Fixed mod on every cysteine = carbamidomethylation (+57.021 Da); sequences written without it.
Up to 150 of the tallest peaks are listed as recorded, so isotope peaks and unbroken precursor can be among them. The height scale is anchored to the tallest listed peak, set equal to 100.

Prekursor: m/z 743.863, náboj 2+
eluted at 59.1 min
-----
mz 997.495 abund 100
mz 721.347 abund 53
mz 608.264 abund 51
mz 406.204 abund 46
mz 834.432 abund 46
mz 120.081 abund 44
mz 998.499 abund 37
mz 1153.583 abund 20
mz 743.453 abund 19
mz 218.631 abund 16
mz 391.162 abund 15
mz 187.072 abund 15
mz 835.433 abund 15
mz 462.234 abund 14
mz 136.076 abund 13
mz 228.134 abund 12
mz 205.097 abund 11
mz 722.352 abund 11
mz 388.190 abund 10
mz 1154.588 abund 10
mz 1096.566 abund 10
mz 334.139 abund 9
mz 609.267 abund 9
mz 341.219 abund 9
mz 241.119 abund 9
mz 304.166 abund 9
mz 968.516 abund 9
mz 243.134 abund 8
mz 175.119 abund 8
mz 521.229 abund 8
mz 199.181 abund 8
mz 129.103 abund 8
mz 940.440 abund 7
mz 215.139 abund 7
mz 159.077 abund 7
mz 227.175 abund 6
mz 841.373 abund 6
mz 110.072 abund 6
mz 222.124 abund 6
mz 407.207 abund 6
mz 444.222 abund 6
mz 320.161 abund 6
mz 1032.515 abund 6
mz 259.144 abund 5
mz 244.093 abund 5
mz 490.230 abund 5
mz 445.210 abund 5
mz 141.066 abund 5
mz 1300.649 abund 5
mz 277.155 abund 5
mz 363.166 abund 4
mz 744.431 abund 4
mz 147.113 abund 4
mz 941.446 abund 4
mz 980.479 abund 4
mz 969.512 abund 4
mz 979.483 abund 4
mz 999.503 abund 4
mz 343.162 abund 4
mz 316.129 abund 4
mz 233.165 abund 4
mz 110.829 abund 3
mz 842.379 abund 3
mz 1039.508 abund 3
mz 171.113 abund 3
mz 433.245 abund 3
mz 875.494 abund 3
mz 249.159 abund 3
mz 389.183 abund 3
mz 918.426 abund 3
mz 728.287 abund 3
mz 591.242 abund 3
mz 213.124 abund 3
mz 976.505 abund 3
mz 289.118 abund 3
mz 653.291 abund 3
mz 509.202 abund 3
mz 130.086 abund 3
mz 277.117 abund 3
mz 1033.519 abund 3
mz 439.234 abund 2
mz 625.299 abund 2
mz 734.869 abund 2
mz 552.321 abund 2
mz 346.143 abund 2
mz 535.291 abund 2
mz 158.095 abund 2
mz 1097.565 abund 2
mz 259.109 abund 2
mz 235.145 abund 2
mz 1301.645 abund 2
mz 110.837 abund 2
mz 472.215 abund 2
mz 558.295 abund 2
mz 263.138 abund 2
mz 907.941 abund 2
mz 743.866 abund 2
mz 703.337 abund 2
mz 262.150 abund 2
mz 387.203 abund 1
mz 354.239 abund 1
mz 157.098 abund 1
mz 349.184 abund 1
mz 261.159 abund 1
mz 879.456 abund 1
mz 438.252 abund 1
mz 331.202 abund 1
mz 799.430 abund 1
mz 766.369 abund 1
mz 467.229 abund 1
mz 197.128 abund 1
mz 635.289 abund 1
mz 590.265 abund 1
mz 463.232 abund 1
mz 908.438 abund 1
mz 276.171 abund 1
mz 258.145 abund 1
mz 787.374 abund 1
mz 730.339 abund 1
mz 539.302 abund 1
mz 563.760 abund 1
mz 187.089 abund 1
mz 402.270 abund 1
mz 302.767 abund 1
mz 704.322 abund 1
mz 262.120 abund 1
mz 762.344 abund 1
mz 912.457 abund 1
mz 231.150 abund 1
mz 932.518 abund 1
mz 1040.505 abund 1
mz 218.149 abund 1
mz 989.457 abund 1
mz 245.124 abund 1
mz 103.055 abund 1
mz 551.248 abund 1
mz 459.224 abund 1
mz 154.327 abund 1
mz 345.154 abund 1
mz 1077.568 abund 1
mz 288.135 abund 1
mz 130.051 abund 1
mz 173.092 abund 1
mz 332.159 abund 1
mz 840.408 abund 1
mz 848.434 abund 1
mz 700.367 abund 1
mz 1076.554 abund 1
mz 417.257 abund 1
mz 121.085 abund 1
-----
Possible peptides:
1. GEFGVYLISDGSSR (0.99)
Mods: none
Share of listed intensity explained: 71%
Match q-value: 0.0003
Organism: Drosophila melanogaster
Precursor neutral mass: 1485.711 Da
Explained peaks: 120.081 [imm(F)], 121.085 [imm(F) M+1], 129.103 [internal GV-CO], 136.076 [imm(Y)], 157.098 [internal GV], 158.095 [y1-NH3], 159.077 [a2], 175.119 [y1], 187.072 [b2], 199.181 [internal LI-CO], 205.097 [internal FG], 227.175 [internal LI], 235.145 [internal VY-CO], 245.124 [y2-NH3], 249.159 [internal YL-CO], 259.109 [internal EF-H2O], 262.150 [y2], 263.138 [internal VY], 277.117 [internal EF], 277.155 [internal YL], 304.166 [internal FGV], 316.129 [b3-H2O], 320.161 [internal GVY], 332.159 [y3-NH3], 334.139 [b3], 349.184 [y3], 363.166 [a4], 388.190 [y4-H2O], 391.162 [b4], 406.204 [y4], 407.207 [y4 M+1], 433.245 [internal GVYL], 462.234 [a5], 463.232 [a5 M+1], 467.229 [internal FGVY], 472.215 [b5-H2O], 490.230 [b5], 521.229 [y5], 591.242 [y6-NH3], 608.264 [y6], 609.267 [y6 M+1], 625.299 [a6], 635.289 [b6-H2O], 653.291 [b6], 703.337 [y7-H2O], 704.322 [y7-NH3], 721.347 [y7], 722.352 [y7 M+1], 743.866 [p++], 766.369 [b7], 834.432 [y8], 835.433 [y8 M+1], 879.456 [b8], 979.483 [y9-H2O], 980.479 [y9-NH3], 997.495 [y9], 998.499 [y9 M+1], 999.503 [y9 M+2], 1096.566 [y10], 1097.565 [y10 M+1], 1153.583 [y11], 1154.588 [y11 M+1], 1300.649 [y12], 1301.645 [y12 M+1]

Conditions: The sample analysed here came from Drosophila melanogaster. Experimental condition: material: flight muscle. Proteins were subjected to digestion with trypsin. Acquisition: HCD on Q Exactive HF.